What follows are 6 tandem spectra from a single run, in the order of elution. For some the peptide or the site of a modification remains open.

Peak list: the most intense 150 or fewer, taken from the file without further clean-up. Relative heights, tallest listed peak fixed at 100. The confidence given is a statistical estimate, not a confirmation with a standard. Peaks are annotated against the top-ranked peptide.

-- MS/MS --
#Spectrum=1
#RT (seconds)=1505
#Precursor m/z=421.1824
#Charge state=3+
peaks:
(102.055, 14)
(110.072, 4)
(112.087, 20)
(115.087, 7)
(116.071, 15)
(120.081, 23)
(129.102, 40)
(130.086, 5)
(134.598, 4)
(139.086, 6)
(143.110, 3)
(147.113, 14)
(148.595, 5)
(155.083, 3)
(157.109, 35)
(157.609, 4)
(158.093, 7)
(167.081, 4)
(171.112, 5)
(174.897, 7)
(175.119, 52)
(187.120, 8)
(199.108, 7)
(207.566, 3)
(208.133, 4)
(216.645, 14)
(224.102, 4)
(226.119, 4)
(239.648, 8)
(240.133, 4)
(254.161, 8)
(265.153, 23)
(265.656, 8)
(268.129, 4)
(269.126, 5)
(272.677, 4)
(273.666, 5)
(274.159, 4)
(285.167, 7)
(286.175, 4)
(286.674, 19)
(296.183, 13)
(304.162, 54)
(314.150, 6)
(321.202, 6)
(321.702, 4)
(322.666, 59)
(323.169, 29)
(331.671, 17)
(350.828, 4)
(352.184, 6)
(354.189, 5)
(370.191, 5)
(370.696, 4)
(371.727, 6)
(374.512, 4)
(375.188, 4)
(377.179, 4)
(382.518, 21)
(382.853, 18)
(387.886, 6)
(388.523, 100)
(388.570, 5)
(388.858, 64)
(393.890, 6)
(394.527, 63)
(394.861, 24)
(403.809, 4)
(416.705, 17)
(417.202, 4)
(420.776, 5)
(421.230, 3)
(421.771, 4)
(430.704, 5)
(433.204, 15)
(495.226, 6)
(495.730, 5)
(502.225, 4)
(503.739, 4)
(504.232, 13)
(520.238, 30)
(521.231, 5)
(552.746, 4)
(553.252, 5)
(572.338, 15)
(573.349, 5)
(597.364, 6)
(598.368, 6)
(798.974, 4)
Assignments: 175.119 [y1 +R], 304.162 [y2 +E], 433.204 [y3 +E], 520.238 [y4 +S], 157.109 [b2++ +RR], 158.093 [y1-NH3], 502.225 [y4-H2O], 504.232 [y8-H3PO4++], 296.183 [b2-NH3], 148.595 [b2-NH3++], 265.153 [b4-H3PO4++], 322.666 [b5-H3PO4++], 430.704 [b7-H3PO4++], 495.226 [b8-H3PO4++], 388.523 [p-H3PO4+++], 102.055 [imm(E)], 112.087 [imm(R-NH3)], 120.081 [imm(F)], 157.609 [b2++ isotope], 265.656 [b4-H3PO4++ isotope], 323.169 [b5-H3PO4++ isotope], 388.858 [p-H3PO4+++ isotope], 495.730 [b8-H3PO4++ isotope]
Top hit: RRFS[+79.9663]DSEER (prob. 95%)
Calculated mass: 1260.5248 Da | Precursor mass error: +0.4 ppm | Residues whose order the peaks leave open: F3-D5

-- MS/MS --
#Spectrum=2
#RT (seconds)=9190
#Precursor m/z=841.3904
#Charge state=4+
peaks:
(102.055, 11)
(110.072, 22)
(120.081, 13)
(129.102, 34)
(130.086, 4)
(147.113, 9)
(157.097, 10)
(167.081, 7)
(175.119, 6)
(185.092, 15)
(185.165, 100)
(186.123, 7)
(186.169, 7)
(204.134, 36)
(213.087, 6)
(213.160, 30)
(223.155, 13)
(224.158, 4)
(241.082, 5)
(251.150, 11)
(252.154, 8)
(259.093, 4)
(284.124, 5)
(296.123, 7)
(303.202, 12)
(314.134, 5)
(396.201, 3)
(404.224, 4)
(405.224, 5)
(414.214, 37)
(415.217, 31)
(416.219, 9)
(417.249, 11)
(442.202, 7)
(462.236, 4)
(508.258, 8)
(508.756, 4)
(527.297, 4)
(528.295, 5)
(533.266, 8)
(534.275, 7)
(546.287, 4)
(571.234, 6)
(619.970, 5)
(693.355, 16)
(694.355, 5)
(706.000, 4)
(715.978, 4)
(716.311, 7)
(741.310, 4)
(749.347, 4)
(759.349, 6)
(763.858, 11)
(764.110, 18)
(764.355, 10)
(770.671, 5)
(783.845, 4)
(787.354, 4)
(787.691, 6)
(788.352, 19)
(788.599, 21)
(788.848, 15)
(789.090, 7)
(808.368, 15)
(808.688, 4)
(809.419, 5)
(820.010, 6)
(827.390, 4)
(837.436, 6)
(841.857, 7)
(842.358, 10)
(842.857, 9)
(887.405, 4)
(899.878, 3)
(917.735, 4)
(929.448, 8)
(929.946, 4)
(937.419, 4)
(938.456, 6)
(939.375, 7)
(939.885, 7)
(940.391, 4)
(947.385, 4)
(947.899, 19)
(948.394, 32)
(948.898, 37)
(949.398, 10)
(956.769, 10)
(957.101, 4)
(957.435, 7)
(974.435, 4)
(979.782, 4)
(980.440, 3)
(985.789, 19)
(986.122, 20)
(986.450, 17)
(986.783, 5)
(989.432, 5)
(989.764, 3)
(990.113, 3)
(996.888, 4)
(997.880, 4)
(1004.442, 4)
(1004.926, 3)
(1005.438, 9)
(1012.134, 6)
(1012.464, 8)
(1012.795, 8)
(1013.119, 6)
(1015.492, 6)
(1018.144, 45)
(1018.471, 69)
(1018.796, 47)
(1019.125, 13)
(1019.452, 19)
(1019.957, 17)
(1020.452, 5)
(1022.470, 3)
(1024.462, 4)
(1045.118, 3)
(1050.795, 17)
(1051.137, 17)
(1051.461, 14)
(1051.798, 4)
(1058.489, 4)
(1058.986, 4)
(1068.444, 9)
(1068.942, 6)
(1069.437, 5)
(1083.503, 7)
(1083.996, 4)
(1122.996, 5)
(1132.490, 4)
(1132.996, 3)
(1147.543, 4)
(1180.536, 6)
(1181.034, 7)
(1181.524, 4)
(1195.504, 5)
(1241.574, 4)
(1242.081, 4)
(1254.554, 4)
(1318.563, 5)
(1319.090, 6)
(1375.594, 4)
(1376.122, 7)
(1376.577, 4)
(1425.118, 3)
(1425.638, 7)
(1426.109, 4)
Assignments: 147.113 [y1 +K], 204.134 [y2 +G], 303.202 [y3 +V], 417.249 [y4 +N], 546.287 [y5 +E], 693.355 [y6 +F], 937.419 [y8 +ED], 1195.504 [y10 +EE], 1068.444 [y17++], 1132.490 [y18++ +K], 989.432 [y24+++], 1050.795 [y26+++ +PS], 788.352 [y26++++], 213.160 [b2 +VL], 129.102 [y1-H2O], 130.086 [y1-NH3], 186.123 [y2-H2O], 1083.503 [y18-H3PO4++], 1147.543 [y19-H3PO4++], 185.165 [a2], 296.123 [PSE-H2O internal], 314.134 [PSE internal], 571.234 [PSEQE internal], 102.055 [imm(E)], 120.081 [imm(F)], 186.169 [a2 isotope], 694.355 [y6 isotope], 788.599 [y26++++ isotope], 788.848 [y26++++ 2nd isotope], 989.764 [y24+++ isotope], 1051.137 [y26+++ isotope], 1068.942 [y17++ isotope], 1069.437 [y17++ 2nd isotope], 1083.996 [y18-H3PO4++ isotope], 1132.996 [y18++ isotope]
Top hit: VLPSEQESTKKPYRIES[+79.9663]DEEEDFENVGK (prob. 95%)
Calculated mass: 3361.5239 Da | Precursor mass error: +2.6 ppm | Residues whose order the peaks leave open: V1-L2, P3-S4, E5-K10, P12-D18, E21-D22

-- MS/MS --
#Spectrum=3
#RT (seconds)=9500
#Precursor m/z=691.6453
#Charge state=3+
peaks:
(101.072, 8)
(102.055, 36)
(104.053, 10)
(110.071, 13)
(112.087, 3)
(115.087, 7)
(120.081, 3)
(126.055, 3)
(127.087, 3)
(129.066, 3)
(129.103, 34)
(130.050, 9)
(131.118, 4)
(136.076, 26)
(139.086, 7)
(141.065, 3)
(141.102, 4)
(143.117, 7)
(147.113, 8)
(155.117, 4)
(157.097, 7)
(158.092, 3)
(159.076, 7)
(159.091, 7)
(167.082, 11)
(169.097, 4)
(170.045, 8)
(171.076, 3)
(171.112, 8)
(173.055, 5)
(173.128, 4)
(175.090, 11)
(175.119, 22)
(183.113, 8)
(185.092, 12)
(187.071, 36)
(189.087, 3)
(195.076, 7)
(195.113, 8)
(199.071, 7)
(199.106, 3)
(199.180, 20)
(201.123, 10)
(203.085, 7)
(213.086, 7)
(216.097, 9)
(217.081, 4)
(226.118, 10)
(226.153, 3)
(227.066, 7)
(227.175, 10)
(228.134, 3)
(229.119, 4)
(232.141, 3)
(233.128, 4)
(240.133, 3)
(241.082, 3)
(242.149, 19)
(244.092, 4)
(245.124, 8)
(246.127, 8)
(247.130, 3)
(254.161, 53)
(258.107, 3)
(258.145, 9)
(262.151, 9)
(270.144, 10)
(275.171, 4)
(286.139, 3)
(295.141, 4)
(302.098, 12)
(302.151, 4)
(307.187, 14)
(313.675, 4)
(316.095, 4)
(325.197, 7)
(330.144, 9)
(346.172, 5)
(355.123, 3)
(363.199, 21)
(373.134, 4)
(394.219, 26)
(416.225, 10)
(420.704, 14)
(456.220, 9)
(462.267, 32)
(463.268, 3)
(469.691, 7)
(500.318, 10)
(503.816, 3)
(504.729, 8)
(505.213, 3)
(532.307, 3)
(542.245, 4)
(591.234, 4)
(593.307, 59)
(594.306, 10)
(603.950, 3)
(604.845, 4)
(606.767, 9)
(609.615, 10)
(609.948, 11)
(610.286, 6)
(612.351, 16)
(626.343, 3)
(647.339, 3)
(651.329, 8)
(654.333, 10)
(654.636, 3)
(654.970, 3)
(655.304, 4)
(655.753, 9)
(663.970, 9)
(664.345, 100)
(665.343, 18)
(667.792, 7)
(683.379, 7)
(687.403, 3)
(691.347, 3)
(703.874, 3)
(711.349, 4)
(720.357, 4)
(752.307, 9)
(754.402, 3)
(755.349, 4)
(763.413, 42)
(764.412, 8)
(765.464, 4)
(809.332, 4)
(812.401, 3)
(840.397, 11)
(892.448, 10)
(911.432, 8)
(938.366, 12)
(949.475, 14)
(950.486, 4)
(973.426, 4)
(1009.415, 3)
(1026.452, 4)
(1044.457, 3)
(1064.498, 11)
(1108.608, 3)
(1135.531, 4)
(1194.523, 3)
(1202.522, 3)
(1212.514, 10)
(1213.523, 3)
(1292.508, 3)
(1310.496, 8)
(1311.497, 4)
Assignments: 175.119 [y1 +R], 262.151 [y2 +S], 363.199 [y3 +T], 462.267 [y4 +V], 593.307 [y5 +M], 664.345 [y6 +A], 763.413 [y7 +V], 892.448 [y8 +E], 949.475 [y9 +G], 1064.498 [y10 +D], 1135.531 [y11 +A], 254.161 [b2 +RP], 325.197 [b3 +A], 752.307 [b6 +S[+79.9663]PY], 809.332 [b7 +G], 938.366 [b8 +E], 469.691 [b8++], 1009.415 [b9 +A], 505.213 [b9++], 591.234 [b11++ +DG], 1310.496 [b12 +E], 655.753 [b12++], 158.092 [y1-NH3], 245.124 [y2-NH3], 346.172 [y3-NH3], 307.187 [b3-H2O], 394.219 [b4-H3PO4], 654.333 [b6-H3PO4], 711.349 [b7-H3PO4], 840.397 [b8-H3PO4], 420.704 [b8-H3PO4++], 911.432 [b9-H3PO4], 456.220 [b9-H3PO4++], 1026.452 [b10-H3PO4], 542.245 [b11-H3PO4++], 1212.514 [b12-H3PO4], 1292.508 [b12-H2O], 606.767 [b12-H3PO4++], 141.102 [PA-CO internal], 143.117 [VA-CO internal], 159.076 [GE-CO internal], 169.097 [PA internal], 171.076 [TS-H2O internal], 171.112 [VA internal], 173.055 [DG internal], 173.128 [VT-CO internal], 175.090 [AM-CO internal], 183.113 [VT-H2O internal], 187.071 [GE internal], 189.087 [TS internal], 201.123 [VT internal], 203.085 [AM internal], 229.119 [EV internal], 244.092 [ADG internal], 258.107 [GEA internal], 286.139 [GEV internal], 302.098 [DGE internal], 302.151 [VAM internal], 373.134 [GEAD internal], 102.055 [imm(E)], 104.053 [imm(M)], 112.087 [imm(R-NH3)], 136.076 [imm(Y)], 463.268 [y4 isotope], 594.306 [y5 isotope], 665.343 [y6 isotope], 764.412 [y7 isotope], 950.486 [y9 isotope], 1213.523 [b12-H3PO4 isotope], 1311.497 [b12 isotope]
Top hit: RPAS[+79.9663]PYGEADGEVAMVTSR (prob. 99%)
Calculated mass: 2071.9034 Da | Precursor mass error: +5.1 ppm | Residues whose order the peaks leave open: R1-P2, S4-Y6

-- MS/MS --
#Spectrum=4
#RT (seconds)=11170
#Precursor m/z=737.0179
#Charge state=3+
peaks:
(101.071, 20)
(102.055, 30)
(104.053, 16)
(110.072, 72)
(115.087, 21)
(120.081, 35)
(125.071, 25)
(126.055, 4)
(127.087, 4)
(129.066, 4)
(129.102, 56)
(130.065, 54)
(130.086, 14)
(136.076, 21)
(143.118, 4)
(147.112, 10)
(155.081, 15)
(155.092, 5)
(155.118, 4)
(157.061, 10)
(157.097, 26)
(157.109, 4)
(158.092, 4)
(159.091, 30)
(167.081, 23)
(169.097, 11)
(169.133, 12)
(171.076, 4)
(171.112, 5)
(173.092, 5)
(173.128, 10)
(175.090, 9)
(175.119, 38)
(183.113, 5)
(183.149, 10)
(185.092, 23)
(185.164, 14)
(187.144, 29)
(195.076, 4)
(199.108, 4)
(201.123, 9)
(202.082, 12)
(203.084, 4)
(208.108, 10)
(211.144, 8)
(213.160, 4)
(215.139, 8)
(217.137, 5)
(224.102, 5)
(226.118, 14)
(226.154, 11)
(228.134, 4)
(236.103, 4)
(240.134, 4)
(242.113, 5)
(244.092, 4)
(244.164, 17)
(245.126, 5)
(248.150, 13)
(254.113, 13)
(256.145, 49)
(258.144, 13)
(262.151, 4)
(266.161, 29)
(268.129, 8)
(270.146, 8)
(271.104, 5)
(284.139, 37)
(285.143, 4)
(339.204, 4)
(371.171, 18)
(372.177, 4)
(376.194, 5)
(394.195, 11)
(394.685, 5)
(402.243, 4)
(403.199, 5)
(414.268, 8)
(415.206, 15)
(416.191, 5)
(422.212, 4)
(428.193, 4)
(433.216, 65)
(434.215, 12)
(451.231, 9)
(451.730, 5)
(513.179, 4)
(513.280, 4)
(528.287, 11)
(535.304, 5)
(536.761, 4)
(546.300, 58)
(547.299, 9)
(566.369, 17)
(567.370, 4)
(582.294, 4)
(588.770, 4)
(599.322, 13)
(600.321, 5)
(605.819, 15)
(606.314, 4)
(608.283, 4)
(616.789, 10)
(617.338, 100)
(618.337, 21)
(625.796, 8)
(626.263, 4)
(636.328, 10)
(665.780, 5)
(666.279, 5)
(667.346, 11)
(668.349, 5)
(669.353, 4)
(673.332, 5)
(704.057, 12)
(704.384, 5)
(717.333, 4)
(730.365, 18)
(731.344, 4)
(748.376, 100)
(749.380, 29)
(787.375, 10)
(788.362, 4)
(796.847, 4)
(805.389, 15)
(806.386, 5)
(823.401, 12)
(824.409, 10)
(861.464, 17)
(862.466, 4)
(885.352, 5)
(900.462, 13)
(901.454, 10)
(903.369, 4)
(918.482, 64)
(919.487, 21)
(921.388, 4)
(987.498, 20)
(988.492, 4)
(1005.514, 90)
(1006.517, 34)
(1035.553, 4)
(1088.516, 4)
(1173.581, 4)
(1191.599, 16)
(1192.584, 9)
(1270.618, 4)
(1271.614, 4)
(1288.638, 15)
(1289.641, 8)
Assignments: 175.119 [y1 +R], 262.151 [y2 +S], 376.194 [y3 +N], 433.216 [y4 +G], 546.300 [y5 +L], 617.338 [y6 +A], 748.376 [y7 +M], 861.464 [y8 +L], 918.482 [y9 +G], 1005.514 [y10 +S], 1191.599 [y11 +W], 1288.638 [y12 +P], 266.161 [b2 +HK], 667.346 [b6], 921.388 [b8 +SS[+79.9663]], 796.847 [b14++], 157.109 [y1-H2O], 158.092 [y1-NH3], 245.126 [y2-NH3], 415.206 [y4-H2O], 416.191 [y4-NH3], 208.108 [y4-H2O++], 528.287 [y5-H2O], 599.322 [y6-H2O], 730.365 [y7-H2O], 901.454 [y9-NH3], 451.231 [y9-NH3++], 987.498 [y10-H2O], 1173.581 [y11-H2O], 248.150 [b2-H2O], 125.071 [b2-NH3++], 422.212 [b4-H2O], 535.304 [b5-H2O], 823.401 [b8-H3PO4], 903.369 [b8-H2O], 625.796 [b12-H3PO4++], 665.780 [b12-H2O++], 666.279 [b12-NH3++], 143.118 [GL-CO internal], 171.112 [GL internal], 173.128 [SL-CO internal], 175.090 [MA-CO internal], 183.113 [SL-H2O internal], 201.123 [SL internal], 202.082 [NS internal], 203.084 [MA internal], 228.134 [LN internal], 240.134 [SGL-H2O internal], 256.145 [PW-CO internal], 258.144 [SGL internal], 284.139 [PW internal], 371.171 [PWS internal], 428.193 [PWSG internal], 104.053 [imm(M)], 110.072 [imm(H)], 159.091 [imm(W)], 285.143 [PW internal isotope], 372.177 [PWS internal isotope], 434.215 [y4 isotope], 451.730 [y9-NH3++ isotope], 547.299 [y5 isotope], 600.321 [y6-H2O isotope], 618.337 [y6 isotope], 668.349 [b6 isotope], 669.353 [b6 2nd isotope], 749.380 [y7 isotope], 824.409 [b8-H3PO4 isotope], 862.466 [y8 isotope], 919.487 [y9 isotope], 1006.517 [y10 isotope], 1289.641 [y12 isotope]
Top hit: HKSSLNSS[+79.9663]PWSGLMALGNSR (prob. 45%); alternatively HKSSLNS[+79.9663]SPWSGLMALGNSR (prob. 25%); alternatively HKS[+79.9663]SLNSSPWSGLMALGNSR (prob. 10%); alternatively HKSS[+79.9663]LNSSPWSGLMALGNSR (prob. 5%)

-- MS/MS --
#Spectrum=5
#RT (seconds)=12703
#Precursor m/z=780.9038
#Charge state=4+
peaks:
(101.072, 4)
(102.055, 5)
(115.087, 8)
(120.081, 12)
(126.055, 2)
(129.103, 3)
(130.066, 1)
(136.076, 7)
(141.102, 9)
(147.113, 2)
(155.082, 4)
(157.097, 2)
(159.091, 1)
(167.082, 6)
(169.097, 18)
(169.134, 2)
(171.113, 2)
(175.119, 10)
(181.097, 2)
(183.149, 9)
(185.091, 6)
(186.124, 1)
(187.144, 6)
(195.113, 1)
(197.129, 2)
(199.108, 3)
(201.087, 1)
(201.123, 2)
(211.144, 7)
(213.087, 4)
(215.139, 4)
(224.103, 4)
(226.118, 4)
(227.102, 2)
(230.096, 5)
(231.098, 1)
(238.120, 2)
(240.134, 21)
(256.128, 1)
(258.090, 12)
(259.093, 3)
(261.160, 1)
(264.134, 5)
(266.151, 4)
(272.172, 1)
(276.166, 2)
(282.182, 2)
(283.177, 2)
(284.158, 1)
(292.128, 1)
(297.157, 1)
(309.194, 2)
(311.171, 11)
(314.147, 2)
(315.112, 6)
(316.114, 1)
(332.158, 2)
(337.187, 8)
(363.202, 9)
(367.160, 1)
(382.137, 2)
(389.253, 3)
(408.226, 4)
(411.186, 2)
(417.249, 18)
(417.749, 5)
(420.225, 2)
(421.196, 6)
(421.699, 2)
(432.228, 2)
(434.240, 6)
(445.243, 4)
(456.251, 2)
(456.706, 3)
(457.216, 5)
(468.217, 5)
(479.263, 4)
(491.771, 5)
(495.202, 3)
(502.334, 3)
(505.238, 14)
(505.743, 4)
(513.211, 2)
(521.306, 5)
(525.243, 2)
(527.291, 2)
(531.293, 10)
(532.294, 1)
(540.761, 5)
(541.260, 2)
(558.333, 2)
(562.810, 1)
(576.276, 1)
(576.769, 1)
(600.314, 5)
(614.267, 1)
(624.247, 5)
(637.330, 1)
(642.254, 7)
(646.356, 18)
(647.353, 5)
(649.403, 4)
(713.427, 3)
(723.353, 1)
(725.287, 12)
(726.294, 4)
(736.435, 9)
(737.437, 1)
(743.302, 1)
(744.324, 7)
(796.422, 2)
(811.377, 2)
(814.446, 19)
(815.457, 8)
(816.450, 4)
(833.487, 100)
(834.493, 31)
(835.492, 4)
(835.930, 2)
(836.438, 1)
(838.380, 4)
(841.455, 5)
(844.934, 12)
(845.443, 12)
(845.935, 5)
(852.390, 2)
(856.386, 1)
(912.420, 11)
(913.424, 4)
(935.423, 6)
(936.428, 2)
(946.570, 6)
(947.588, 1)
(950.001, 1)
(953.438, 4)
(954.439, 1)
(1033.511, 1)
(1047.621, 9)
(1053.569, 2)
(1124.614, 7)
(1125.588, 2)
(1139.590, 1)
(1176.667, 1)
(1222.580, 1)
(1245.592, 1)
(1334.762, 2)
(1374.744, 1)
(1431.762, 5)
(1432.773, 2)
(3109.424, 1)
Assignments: 175.119 [y1 +R], 276.166 [y2 +T], 389.253 [y3 +L], 502.334 [y4 +L], 649.403 [y5 +F], 736.435 [y6 +S], 833.487 [y7 +P], 417.249 [y7++], 946.570 [y8 +I], 1047.621 [y9 +T], 1176.667 [y10 +E], 844.934 [y15++], 950.001 [y17++ +PL], 215.139 [b2 +TI], 382.137 [b3 +S[+79.9663]], 744.324 [b7], 912.420 [b9 +PA], 1222.580 [b13], 186.124 [y3-H2O++], 835.930 [y15-H2O++], 197.129 [b2-H2O], 284.158 [b3-H3PO4], 646.356 [b7-H3PO4], 814.446 [b9-H3PO4], 1053.569 [b12-H3PO4], 1124.614 [b13-H3PO4], 187.144 [a2], 141.102 [PA-CO internal], 155.082 [GP internal], 157.097 [PS-CO internal], 167.082 [PS-H2O internal], 169.097 [PA internal], 171.113 [PT-CO internal], 181.097 [PT-H2O internal], 183.149 [PL-CO internal], 185.091 [PS internal], 195.113 [PP internal], 199.108 [PT internal], 211.144 [PL internal], 213.087 [TE-H2O internal], 230.096 [PC[+57.0215]-CO internal], 231.098 [TE internal], 238.120 [GPT-H2O internal], 240.134 [APA internal], 256.128 [GPT internal], 258.090 [PC[+57.0215] internal], 261.160 [FL internal], 266.151 [PPA internal], 282.182 [APL internal], 311.171 [APAA internal], 314.147 [PSF-H2O internal], 315.112 [PC[+57.0215]G internal], 332.158 [PSF internal], 337.187 [PAPA internal], 363.202 [PPPA internal], 408.226 [PAPAA internal], 434.240 [PPAPA internal], 445.243 [IPSF internal], 479.263 [PAPAAA internal], 513.211 [PC[+57.0215]GPT internal], 521.306 [PAAAPL internal], 531.293 [PPPAPA internal], 642.254 [PC[+57.0215]GPTE internal], 102.055 [imm(E)], 120.081 [imm(F)], 259.093 [PC[+57.0215] internal isotope], 316.114 [PC[+57.0215]G internal isotope], 417.749 [y7++ isotope], 532.294 [PPPAPA internal isotope], 737.437 [y6 isotope], 815.457 [b9-H3PO4 isotope], 834.493 [y7 isotope], 835.492 [y7 2nd isotope], 836.438 [y15-H2O++ isotope], 845.443 [y15++ isotope], 913.424 [b9 isotope]
Top hit: TIS[+79.9663]PPPAPAPAAAPLPC[+57.0215]GPTETIPSFLLTR (prob. 95%)
Calculated mass: 3119.5767 Da | Precursor mass error: +3.0 ppm | Residues whose order the peaks leave open: T1-I2, P4-A7, P8-A9, P10-A13, P14-L15, P16-T20

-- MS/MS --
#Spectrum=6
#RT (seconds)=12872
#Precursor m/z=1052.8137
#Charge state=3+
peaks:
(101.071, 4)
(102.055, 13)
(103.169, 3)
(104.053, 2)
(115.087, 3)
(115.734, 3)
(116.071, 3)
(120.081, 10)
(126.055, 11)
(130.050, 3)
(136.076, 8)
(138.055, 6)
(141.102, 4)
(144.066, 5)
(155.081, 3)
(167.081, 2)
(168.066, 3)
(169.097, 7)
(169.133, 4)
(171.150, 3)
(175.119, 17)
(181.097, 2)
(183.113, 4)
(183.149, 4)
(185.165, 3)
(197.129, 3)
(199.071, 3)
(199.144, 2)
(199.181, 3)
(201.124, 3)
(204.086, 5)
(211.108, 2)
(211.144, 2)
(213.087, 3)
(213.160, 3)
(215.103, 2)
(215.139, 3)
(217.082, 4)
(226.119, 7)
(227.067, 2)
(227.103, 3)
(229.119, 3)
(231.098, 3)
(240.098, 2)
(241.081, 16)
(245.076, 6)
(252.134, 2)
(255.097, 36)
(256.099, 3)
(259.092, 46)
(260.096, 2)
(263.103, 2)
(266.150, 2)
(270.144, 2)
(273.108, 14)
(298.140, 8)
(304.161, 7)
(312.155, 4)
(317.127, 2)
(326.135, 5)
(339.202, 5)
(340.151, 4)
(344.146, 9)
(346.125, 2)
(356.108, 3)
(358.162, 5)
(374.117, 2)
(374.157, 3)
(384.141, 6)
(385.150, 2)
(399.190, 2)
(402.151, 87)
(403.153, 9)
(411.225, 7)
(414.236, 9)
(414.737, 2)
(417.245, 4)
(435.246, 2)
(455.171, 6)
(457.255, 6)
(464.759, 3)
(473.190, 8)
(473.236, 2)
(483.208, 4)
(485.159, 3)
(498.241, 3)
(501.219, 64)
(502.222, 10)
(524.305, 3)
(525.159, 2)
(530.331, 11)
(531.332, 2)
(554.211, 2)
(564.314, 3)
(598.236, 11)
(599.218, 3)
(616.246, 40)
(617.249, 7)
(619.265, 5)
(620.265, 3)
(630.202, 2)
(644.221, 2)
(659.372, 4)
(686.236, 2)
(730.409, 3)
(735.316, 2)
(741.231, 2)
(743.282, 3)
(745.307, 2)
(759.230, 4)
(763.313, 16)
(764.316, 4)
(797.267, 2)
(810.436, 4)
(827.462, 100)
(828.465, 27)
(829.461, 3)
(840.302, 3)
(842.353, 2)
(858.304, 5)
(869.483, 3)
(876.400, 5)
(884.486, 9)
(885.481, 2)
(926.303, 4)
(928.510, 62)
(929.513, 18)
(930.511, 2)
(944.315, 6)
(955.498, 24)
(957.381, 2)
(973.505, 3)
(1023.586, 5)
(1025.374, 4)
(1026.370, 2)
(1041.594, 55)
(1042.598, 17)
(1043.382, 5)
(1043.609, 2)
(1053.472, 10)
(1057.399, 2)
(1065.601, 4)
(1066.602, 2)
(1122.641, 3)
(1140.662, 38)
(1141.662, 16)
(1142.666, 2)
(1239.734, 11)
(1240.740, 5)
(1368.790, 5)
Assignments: 175.119 [y1 +R], 304.161 [y2 +E], 417.245 [y3 +I], 530.331 [y4 +L], 659.372 [y5 +E], 730.409 [y6 +A], 827.462 [y7 +P], 414.236 [y7++], 928.510 [y8 +T], 464.759 [y8++], 1041.594 [y9 +L], 1140.662 [y10 +V], 1239.734 [y11 +V], 144.066 [b1 +[+42.0106]-T], 273.108 [b2 +E], 402.151 [b3 +E], 501.219 [b4 +V], 616.246 [b5 +D], 763.313 [b6 +F], 876.400 [b7 +L], 810.436 [y7-NH3], 1023.586 [y9-H2O], 1122.641 [y10-H2O], 255.097 [b2-H2O], 384.141 [b3-H2O], 483.208 [b4-H2O], 598.236 [b5-H2O], 745.307 [b6-H2O], 116.071 [a1], 374.157 [a3], 735.316 [a6], 141.102 [PA-CO internal], 169.097 [PA internal], 171.150 [VV-CO internal], 185.165 [VL-CO internal], 197.129 [LT-H2O internal], 199.144 [VV internal], 201.124 [EV-CO internal], 211.108 [EV-H2O internal], 213.160 [VL internal], 215.103 [VD internal], 215.139 [LT internal], 229.119 [EV internal], 231.098 [EE-CO internal], 241.081 [EE-H2O internal], 252.134 [TPA-H2O internal], 259.092 [EE internal], 263.103 [DF internal], 270.144 [TPA internal], 298.140 [PAE internal], 326.135 [EVD-H2O internal], 340.151 [EEV-H2O internal], 344.146 [EVD internal], 358.162 [EEV internal], 399.190 [TPAE internal], 411.225 [PAEL internal], 473.190 [EEVD internal], 524.305 [PAELI internal], 525.159 [S[+79.9663]EEV internal], 101.071 [imm(Q)], 102.055 [imm(E)], 120.081 [imm(F)], 256.099 [b2-H2O isotope], 260.096 [EE internal isotope], 403.153 [b3 isotope], 414.737 [y7++ isotope], 502.222 [b4 isotope], 531.332 [y4 isotope], 617.249 [b5 isotope], 764.316 [b6 isotope], 828.465 [y7 isotope], 829.461 [y7 2nd isotope], 929.513 [y8 isotope], 930.511 [y8 2nd isotope], 1042.598 [y9 isotope], 1043.609 [y9 2nd isotope], 1141.662 [y10 isotope], 1142.666 [y10 2nd isotope], 1240.740 [y11 isotope]
Top hit: [+42.0106]-TEEVDFLGQDSDGGS[+79.9663]EEVVLTPAELIER (prob. 55%); alternatively [+42.0106]-TEEVDFLGQDS[+79.9663]DGGSEEVVLTPAELIER (prob. 45%)

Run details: The sample was sourced from Homo sapiens. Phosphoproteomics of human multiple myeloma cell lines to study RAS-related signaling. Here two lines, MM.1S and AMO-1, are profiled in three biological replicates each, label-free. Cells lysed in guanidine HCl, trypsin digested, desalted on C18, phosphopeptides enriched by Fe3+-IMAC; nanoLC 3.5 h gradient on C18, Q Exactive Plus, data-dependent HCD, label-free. Sample details: health: multiple myeloma; strain: AMO-1; extract: phosphopeptide enrichment (Fe3+-IMAC). Digestion was done with trypsin. Fragmentation by HCD; spectra measured on Q Exactive Plus.